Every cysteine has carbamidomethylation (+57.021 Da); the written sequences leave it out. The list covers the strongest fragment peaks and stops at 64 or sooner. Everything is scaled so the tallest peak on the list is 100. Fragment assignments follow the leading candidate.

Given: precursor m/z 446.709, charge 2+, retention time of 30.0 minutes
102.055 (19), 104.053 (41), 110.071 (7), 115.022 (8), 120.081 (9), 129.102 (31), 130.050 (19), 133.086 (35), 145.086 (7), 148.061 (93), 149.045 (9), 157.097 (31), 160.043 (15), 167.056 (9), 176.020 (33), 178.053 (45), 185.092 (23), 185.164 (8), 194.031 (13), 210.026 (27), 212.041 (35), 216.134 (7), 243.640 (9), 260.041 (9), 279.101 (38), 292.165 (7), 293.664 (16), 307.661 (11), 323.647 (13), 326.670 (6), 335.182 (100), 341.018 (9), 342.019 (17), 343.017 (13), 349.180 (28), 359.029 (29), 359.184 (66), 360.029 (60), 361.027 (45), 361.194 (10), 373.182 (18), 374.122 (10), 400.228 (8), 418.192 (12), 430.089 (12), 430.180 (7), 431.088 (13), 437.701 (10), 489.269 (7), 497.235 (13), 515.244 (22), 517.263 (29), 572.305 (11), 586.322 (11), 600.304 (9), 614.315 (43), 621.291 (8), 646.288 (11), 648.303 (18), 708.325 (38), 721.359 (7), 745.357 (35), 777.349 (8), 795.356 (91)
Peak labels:
148.061,y1
795.356,y7
614.315,b6
104.053,immonium M
708.325,y6
279.101,y2
745.357,b7
157.097,a2
185.092,b2
515.244,b5
130.050,y1-H2O
102.055,immonium E
373.182,b7++
497.235,b5-H2O
418.192,SSKD internal
586.322,a6
307.661,b6++
437.701,prec-H2O++
621.291,y5
777.349,y7-H2O
ID: PSSKDVME (confidence 0.99)
Modifications: none
Monoisotopic mass: 891.4008 Da
Explained intensity: 40%
Bond coverage: 6 of 7
Source protein: Chromogranin-A (CHGA, P10645)
Location: 124-131
Organism: Homo sapiens
Measured neutral mass: 891.403 Da

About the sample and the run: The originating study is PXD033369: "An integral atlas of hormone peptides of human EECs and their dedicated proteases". The sample originates from Homo sapiens. Recorded for this sample: genotype: wild type. Proteolytic digestion was not part of the sample preparation. Acquisition was done on Orbitrap Exploris 480.